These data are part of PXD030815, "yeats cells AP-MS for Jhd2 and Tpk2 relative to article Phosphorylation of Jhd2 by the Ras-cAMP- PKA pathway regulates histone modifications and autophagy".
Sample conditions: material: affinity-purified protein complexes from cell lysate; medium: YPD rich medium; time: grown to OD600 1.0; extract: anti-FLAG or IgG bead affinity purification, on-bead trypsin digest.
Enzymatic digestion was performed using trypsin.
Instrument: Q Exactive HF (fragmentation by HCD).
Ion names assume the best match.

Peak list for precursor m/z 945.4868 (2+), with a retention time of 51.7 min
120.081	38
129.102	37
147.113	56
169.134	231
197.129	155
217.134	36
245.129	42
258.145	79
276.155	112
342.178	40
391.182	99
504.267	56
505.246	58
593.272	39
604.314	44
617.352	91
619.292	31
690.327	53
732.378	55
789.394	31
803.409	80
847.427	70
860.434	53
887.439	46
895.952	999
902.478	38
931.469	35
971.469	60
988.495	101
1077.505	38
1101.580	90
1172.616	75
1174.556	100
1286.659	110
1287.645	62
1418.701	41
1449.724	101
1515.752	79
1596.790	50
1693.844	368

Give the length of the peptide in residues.
The peptide is 16 residues long.

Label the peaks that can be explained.
y1 (147.113) | y2 (276.155) | y3 (391.182) | y4 (504.267) | y5 (617.352) | y6 (732.378) | y7 (860.434) | y8 (988.495) | y9 (1101.580) | y10 (1172.616) | y11 (1286.659) | y12 (1449.724) | y13 (1596.790) | y14 (1693.844) | y14 2+ (847.427) | y15 2+ (895.952) | b2 (197.129) | b5 (604.314) | b7 (789.394) | b8 (902.478) | y1-H2O (129.102) | y2-H2O (258.145) | y8-NH3 (971.469) | y15-NH3 2+ (887.439) | a2 (169.134) | internal PF-CO (217.134) | internal PF (245.129) | internal PPFY (505.246) | internal PFYNA (593.272) | internal PPFYN (619.292) | internal PPFYNA (690.327) | immonium F (120.081)

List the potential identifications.
VPPFYNAIQQDLLDEK
Certainty: near certain, 99%
Also possible: none

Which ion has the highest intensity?
That peak, m/z 895.952, is y15 2+: the last 15 residues (PPFYNAIQQDLLDEK), charge 2+.

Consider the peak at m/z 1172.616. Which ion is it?
m/z 1172.616, ion y10, the last 10 residues (AIQQDLLDEK), charge 1+.

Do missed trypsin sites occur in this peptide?
There are none.

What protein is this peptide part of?
Saccharopepsin (PEP4, P07267), residues 211 to 226.